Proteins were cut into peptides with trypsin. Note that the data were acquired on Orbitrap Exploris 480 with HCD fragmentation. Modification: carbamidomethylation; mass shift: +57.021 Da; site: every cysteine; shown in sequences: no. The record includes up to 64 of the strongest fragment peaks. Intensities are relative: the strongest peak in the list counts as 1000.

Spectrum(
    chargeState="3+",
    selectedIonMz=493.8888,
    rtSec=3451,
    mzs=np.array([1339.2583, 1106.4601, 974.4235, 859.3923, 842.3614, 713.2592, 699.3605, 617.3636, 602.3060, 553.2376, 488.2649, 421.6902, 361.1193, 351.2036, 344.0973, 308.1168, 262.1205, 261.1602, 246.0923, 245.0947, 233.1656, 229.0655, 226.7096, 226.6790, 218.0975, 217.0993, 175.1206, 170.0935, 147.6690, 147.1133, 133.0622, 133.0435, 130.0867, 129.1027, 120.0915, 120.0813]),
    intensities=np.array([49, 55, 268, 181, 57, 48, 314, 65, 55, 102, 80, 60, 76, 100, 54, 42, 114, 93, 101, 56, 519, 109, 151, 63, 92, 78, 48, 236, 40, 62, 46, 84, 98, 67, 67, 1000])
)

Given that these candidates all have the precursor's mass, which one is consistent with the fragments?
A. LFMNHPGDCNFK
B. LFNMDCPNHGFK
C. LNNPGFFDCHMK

B, which is LFNMDCPNHGFK. b and y ions matched to peaks: 3 for A, 9 for B and 1 for C.

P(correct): 0.99
Peak assignments:
y1 147.11
y3 351.20
y4 488.26
y5 602.31
y6 699.36
y7 859.39
y8 974.42
y9(2+) 553.24
b2 261.16
y1-H2O 129.10
y1-NH3 130.09
y7-NH3 842.36
y7-NH3(2+) 421.69
a2 233.17
int. NM-CO 218.10
int. NM 246.09
int. FN 262.12
int. NMD 361.12
imm. F 120.08
imm. C(cam) 133.04